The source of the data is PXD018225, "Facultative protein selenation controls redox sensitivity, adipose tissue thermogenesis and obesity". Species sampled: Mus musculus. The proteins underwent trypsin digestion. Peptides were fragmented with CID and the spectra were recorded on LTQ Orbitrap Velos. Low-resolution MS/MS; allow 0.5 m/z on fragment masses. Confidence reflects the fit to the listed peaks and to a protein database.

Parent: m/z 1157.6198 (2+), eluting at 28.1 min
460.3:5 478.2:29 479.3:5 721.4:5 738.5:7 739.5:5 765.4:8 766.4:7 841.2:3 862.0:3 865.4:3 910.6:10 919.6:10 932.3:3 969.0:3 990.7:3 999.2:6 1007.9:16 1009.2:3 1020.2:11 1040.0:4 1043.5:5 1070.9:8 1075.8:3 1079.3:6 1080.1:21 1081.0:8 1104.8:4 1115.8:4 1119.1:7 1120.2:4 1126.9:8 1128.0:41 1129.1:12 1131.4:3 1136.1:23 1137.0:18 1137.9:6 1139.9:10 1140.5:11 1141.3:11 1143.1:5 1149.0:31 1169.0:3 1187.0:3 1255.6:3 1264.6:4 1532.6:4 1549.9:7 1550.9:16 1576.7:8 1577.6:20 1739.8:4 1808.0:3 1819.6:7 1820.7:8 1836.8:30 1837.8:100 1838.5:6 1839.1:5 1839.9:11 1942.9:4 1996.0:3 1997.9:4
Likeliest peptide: [+229.1629]-APAIRPGGTLGLSETADSDTR, probability 0.90
Monoisotopic mass: 2313.2127 Da; Share of listed intensity explained: 26%; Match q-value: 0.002; Protein match: 182 kDa tankyrase-1-binding protein (Tnks1bp1, P58871); Position in protein: 1576-1596; Protein's organism: Mus musculus
Ions assigned:
- 478.2: y(4)
- 765.4: y(7)
- 1264.6: y(12)
- 1576.7: y(16)
- 1007.9: y(20)^2
- 738.5: b(5)
- 1549.9: b(14)
- 1836.8: b(17)
- 1020.2: b(19)^2
- 1070.9: b(20)^2
- 1996.0: y(20)-H2O
- 721.4: b(5)-NH3
- 1149.0: parent-H2O^2
- 479.3: y(4) 13C